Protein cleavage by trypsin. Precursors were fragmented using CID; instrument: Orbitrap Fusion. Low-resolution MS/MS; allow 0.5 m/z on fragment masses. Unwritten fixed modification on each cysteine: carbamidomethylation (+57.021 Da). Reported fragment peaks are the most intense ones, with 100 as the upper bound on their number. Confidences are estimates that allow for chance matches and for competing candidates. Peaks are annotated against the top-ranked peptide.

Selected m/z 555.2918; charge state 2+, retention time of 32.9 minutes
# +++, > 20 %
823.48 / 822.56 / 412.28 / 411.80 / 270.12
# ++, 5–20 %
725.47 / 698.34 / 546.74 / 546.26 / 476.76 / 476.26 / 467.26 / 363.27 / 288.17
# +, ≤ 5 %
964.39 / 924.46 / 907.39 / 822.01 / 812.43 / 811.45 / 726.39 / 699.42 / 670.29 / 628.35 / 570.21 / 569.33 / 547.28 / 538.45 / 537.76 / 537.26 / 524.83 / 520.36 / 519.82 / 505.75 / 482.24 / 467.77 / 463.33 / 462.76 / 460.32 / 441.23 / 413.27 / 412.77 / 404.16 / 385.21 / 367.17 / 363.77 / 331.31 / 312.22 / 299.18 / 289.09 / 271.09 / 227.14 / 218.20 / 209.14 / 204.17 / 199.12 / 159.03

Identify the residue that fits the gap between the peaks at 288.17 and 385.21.
The difference is 97.04, which corresponds to proline (P), residue mass 97.05.

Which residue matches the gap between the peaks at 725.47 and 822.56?
A gap of 97.09 fits proline (P), residue mass 97.05.

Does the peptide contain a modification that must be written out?
Negative.

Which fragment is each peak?
- 270.12: b3-H2O+
- 288.17: b3+
- 363.27: y7++
- 385.21: b4+
- 411.80: y8++
- 467.26: y9-H2O++
- 476.26: y9++
- 546.26: parent-H2O++
- 628.35: y6+
- 725.47: y7+
- 726.39: y7+ M+1
- 822.56: y8+
- 823.48: y8+ M+1

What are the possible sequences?
ASEPPPAELAK
How sure: 99%

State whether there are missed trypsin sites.
Zero missed sites.